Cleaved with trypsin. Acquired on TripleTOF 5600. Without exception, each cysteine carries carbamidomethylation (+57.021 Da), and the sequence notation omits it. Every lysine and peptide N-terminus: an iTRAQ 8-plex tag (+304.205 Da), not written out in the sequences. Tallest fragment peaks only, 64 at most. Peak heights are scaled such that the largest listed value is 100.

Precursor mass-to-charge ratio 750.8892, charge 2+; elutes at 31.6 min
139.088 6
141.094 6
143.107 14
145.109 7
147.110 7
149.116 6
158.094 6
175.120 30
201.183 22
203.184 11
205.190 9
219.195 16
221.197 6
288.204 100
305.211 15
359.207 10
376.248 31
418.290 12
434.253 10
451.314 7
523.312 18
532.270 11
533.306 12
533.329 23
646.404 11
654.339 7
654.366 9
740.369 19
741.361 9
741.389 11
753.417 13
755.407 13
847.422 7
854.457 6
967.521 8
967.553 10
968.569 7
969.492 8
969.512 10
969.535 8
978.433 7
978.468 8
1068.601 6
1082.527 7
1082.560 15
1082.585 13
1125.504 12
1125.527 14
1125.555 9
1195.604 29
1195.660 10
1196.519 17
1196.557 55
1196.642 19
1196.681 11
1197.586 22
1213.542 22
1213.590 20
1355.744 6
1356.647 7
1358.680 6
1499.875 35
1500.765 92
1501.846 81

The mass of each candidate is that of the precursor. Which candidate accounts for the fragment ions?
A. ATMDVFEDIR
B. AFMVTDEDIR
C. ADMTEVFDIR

AFMVTDEDIR, labeled B. Number of matched b and y ions: 7 for A, 12 for B and 5 for C.

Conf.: good, 90%
Annotation:
y2: 288.204
p: 1500.765
b1: 376.248
y1: 175.120
b8: 1213.590
b2: 523.312
whole tag: 305.211
y9: 1125.527
b4: 753.417
y4: 532.270
b3: 654.366
y8: 978.468
b6: 969.492
y7: 847.422
y1-NH3: 158.094